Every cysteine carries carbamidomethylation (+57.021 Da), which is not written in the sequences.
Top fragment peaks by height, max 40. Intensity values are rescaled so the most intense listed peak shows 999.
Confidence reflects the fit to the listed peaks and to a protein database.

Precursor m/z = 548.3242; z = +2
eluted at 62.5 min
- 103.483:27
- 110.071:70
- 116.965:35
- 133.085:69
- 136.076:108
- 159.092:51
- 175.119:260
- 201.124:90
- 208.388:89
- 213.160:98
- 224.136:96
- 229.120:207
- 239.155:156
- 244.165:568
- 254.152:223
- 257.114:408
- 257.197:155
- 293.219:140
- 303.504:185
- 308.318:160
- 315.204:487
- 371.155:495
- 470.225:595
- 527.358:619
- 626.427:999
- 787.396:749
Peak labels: internal VL (213.160) | a2 (229.120) | y2 (244.165) | b2 (257.114) | y3 (315.204) | b3 (371.155) | b4 (470.225) | y5 (527.358) | y6 (626.427)
Proposed sequence: [Formyl]-DINVVLVAPK (85%); else something else (15%)
Mods: formylation on the N-terminus; Chemical formula: C50H86N12O15; Theoretical neutral mass: 1094.6336 Da; Error: +0.3 ppm; Cleavages seen: 6 of 9; Protein's organism: Chlamydomonas reinhardtii; Precursor neutral mass: 1094.634 Da

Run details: Source organism: Chlamydomonas reinhardtii. Sample details: material: cells, membrane-enriched pellet; treatment: UV-B; time: 16 h; medium: High Salt Medium. Enzyme: trypsin. Spectrometer: Q Exactive HF.